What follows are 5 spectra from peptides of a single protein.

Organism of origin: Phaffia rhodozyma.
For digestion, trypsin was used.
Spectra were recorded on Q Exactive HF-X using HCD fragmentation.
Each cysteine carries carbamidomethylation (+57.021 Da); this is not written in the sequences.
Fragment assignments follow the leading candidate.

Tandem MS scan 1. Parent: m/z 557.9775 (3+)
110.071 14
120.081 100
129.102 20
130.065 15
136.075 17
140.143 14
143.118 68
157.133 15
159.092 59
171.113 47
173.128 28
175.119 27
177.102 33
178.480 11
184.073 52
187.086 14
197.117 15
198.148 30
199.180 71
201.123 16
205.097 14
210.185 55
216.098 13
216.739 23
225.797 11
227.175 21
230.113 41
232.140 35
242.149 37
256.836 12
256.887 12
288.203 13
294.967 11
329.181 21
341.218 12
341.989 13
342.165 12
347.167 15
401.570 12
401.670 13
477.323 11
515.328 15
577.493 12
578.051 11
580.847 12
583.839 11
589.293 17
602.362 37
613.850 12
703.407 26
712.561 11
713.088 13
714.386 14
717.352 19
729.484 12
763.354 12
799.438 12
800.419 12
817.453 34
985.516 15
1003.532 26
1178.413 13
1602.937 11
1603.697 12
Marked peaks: 143.118 -> a2 | 159.092 -> immonium W | 171.113 -> b2 | 242.149 -> b3 | 602.362 -> y5 | 817.453 -> y7 | 175.119 -> y1 | 1003.532 -> y8 | 703.407 -> y6 | 329.181 -> internal VTQ | 985.516 -> y8-H2O | 515.328 -> y4 | 288.203 -> y2 | 800.419 -> y7-NH3 | 799.438 -> y7-H2O | 341.218 -> b4
Leading candidate: GLAVTQVWNTSNLLR - 99%

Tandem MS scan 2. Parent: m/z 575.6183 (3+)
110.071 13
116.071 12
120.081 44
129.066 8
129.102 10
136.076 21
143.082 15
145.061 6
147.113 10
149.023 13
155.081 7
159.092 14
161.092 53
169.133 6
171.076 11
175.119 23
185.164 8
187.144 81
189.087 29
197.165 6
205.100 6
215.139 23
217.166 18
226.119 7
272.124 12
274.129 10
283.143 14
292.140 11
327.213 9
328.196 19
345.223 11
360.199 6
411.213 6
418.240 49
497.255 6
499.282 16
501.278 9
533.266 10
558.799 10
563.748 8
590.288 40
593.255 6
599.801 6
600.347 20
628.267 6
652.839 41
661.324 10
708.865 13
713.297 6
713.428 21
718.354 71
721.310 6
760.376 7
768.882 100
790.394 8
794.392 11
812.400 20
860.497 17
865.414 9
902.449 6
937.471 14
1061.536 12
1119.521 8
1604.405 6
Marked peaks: 768.882 -> y15++ | 718.354 -> y8 | 161.092 -> a2 | 418.240 -> y4 | 120.081 -> immonium F | 652.839 -> y13++ | 590.288 -> y6 | 189.087 -> b2 | 175.119 -> y1 | 812.400 -> y16++ | 272.124 -> b3-H2O | 1061.536 -> y11 | 171.076 -> b2-H2O | 661.324 -> y7 | 533.266 -> y5 | 865.414 -> y9 | 129.066 -> internal GA | 760.376 -> y15-NH3++ | 145.061 -> internal GS
Leading candidate: TSTMSRPVFGAGDGSVR - 99%

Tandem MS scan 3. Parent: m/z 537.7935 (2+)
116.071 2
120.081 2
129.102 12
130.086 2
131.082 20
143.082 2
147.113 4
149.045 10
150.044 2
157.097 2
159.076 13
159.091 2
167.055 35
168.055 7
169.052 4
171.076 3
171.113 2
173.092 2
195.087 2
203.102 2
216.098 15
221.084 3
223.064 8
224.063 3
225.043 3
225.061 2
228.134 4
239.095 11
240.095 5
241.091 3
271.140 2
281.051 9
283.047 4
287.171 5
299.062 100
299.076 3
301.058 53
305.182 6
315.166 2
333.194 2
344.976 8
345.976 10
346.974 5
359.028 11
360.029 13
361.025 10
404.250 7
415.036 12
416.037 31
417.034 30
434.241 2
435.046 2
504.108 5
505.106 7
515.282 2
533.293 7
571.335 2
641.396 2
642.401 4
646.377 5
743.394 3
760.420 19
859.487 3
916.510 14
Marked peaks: 131.082 -> a2 | 760.420 -> y7 | 216.098 -> b3 | 916.510 -> y9 | 159.076 -> b2 | 129.102 -> y1-H2O | 404.250 -> y4 | 533.293 -> y5 | 305.182 -> y3 | 646.377 -> y6 | 287.171 -> y3-H2O | 147.113 -> y1 | 228.134 -> internal AGV | 743.394 -> y7-NH3 | 859.487 -> y8 | 271.140 -> internal GVN | 130.086 -> y1-NH3 | 515.282 -> y5-H2O | 315.166 -> b4
Leading candidate: SAGVNLEVGTK - 99%

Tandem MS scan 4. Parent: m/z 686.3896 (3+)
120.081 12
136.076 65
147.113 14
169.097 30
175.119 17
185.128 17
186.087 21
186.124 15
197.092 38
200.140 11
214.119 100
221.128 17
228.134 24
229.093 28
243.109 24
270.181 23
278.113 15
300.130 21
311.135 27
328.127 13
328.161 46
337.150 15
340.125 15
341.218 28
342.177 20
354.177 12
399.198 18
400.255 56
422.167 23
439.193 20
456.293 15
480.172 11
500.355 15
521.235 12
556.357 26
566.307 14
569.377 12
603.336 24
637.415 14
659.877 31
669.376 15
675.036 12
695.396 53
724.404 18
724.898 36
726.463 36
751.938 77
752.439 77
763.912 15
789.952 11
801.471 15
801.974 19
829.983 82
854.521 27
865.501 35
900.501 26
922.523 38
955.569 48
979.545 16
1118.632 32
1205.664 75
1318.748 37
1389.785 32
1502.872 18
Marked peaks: 214.119 -> b2 | 829.983 -> y16++ | 752.439 -> y14++ iso1 | 751.938 -> y14++ | 1205.664 -> y11 | 136.076 -> immonium Y | 400.255 -> y4 | 695.396 -> y13++ | 955.569 -> y9 | 328.161 -> b3 | 922.523 -> y18++ | 197.092 -> b2-NH3 | 1318.748 -> y12 | 726.463 -> y7 | 865.501 -> y17++ | 1118.632 -> y10 | 1389.785 -> y13 | 659.877 -> y12++ | 229.093 -> internal NN | 341.218 -> internal AGVL | 311.135 -> b3-NH3 | 854.521 -> y8 | 556.357 -> y5 | 603.336 -> y11++ | 243.109 -> internal NAG | 228.134 -> internal AGV | 270.181 -> internal GVL | 186.087 -> internal NA | 300.130 -> internal NNA | 342.177 -> internal NAGV | 439.193 -> b5-NH3 | 801.974 -> y15++ iso1 | 399.198 -> b4 | 1502.872 -> y14 | 185.128 -> internal LA | 979.545 -> y19++ | 186.124 -> a2 | 801.471 -> y15++ | 147.113 -> y1
Leading candidate: VNNAGVLALSYTQGLRPGVK - 99%

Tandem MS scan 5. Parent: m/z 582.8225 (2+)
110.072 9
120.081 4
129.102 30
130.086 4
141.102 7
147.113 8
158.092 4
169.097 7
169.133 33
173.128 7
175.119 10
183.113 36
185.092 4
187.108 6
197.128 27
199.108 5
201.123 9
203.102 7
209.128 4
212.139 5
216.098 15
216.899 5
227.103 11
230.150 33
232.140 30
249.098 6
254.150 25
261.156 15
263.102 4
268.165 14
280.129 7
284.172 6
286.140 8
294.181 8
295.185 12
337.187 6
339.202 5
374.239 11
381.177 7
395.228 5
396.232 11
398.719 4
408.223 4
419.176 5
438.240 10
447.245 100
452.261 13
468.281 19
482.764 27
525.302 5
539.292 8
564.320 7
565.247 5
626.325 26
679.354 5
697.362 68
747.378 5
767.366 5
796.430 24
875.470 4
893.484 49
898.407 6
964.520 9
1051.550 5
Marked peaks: 447.245 -> y9++ | 697.362 -> y7 | 893.484 -> y9 | 183.113 -> b2-H2O | 169.133 -> internal PV-CO | 129.102 -> y1-H2O | 197.128 -> internal PV | 482.764 -> y10++ | 626.325 -> y6 | 254.150 -> b3-H2O | 796.430 -> y8 | 468.281 -> b5 | 268.165 -> internal APV | 452.261 -> y4 | 438.240 -> y9-H2O++ | 201.123 -> b2 | 110.072 -> immonium H | 964.520 -> y10 | 539.292 -> y5 | 147.113 -> y1 | 141.102 -> internal AP-CO | 169.097 -> internal AP | 173.128 -> a2 | 284.172 -> y2 | 679.354 -> y7-H2O | 1051.550 -> y11 | 339.202 -> internal APVA | 185.092 -> internal SP | 130.086 -> y1-NH3 | 875.470 -> y9-H2O | 398.719 -> y8++
Leading candidate: LSAPVASSPAHK - 99%

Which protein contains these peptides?
Voltage-dependent ion-selective channel (A0A0F7SW09).

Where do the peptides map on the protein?
GLAVTQVWNTSNLLR (70-84), SAGVNLEVGTK (216-226), VNNAGVLALSYTQGLRPGVK (239-258), LSAPVASSPAHK (270-281), TSTMSRPVFGAGDGSVR (746-762).

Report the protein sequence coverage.
Residue count: 75 covered of 1167 total (6%).